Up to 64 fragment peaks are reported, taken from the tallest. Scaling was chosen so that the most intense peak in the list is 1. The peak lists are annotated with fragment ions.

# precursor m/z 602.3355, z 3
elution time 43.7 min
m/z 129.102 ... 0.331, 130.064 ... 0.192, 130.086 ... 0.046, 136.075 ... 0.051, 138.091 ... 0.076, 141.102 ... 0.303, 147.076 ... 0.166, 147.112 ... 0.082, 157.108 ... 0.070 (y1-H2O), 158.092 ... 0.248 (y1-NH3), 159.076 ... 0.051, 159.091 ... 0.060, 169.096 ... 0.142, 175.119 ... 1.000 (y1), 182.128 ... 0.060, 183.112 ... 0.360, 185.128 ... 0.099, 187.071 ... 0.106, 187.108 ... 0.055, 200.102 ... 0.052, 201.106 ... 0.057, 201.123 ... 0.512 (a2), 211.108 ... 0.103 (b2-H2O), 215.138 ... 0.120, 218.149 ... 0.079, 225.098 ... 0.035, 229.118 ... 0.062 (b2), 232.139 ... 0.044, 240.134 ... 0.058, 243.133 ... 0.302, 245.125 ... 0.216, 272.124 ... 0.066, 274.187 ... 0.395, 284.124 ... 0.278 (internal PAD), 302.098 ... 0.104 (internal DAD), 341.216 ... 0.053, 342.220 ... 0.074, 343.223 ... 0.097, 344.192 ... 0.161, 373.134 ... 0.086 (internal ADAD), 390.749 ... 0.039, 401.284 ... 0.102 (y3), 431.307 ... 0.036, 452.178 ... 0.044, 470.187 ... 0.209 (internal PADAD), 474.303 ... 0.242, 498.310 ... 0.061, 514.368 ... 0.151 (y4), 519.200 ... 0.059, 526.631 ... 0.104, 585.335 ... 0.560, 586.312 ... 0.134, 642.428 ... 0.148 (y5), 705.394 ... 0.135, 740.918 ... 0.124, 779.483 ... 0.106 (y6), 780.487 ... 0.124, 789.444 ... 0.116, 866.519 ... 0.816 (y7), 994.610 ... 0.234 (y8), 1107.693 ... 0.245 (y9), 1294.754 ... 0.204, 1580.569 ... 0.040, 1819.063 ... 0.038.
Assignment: EVPADADIKSHQLLLR
Confidence: very strong, 99%
Theoretical neutral mass: 1803.9843 Da
Precursor mass error: +0.2 ppm
Intensity explained: 43%
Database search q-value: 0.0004
Protein: Proline--tRNA ligase (proS, A0A0B6ACI4)
Position in protein: 13-28
Species: Priestia megaterium

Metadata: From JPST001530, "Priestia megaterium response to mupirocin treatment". Species: Priestia megaterium NBRC 15308 = ATCC 14581. The study examines the expression of two isoleucyl-tRNA synthetase genes (ileS1, constitutive; ileS2, stress-induced and conferring mupirocin resistance) in Priestia megaterium. Cells were grown under control conditions and with mupirocin, and their proteomes were analysed. Experimental condition: strain: NBRC 15308 (ATCC 14581). Protease: trypsin. Instrument: Q Exactive.